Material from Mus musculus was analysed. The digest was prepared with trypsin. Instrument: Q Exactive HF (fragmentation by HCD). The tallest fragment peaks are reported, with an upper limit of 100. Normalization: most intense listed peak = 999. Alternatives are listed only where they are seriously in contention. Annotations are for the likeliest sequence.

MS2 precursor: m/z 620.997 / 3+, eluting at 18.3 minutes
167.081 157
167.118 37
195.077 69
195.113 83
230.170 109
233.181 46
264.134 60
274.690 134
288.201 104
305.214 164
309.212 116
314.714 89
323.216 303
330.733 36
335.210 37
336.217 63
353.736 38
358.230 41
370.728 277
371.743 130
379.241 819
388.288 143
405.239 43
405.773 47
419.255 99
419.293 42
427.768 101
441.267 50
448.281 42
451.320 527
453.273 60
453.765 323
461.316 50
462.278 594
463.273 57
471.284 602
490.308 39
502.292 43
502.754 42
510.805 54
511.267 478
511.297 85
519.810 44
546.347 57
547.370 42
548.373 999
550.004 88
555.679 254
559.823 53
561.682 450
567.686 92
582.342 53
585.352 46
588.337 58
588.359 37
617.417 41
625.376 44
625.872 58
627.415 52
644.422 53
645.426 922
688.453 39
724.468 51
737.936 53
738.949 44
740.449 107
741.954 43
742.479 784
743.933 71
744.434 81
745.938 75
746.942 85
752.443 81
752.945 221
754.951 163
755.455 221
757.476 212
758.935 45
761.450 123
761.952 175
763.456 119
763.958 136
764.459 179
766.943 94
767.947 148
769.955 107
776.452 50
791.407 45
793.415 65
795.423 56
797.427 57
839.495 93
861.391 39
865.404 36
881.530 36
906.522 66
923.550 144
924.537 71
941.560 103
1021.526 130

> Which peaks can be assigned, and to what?
y1 +K(+304.21): 451.320
y2 +P: 548.373
y2++: 274.690
y3 +P: 645.426
y3++: 323.216
y4 +P: 742.479
y4++: 371.743
b1 +(+304.21)-R: 461.316
b2 +R: 617.417
b2++: 309.212
b3 +A: 688.453
y3-H2O: 627.415
y4-H2O: 724.468
b3-NH3++: 336.217
b4-H3PO4: 757.476
b4-H3PO4++: 379.241
b5-H3PO4++: 427.768
b6-H3PO4: 1021.526
b6-H3PO4++: 511.267
parent-H3PO4+++: 588.337
internal PP-CO: 167.118
internal PP: 195.113
cleaved tag: 305.214

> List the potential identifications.
1. (+304.21)-RRAS(+79.97)PS(+79.97)PPPK(+304.21): 99%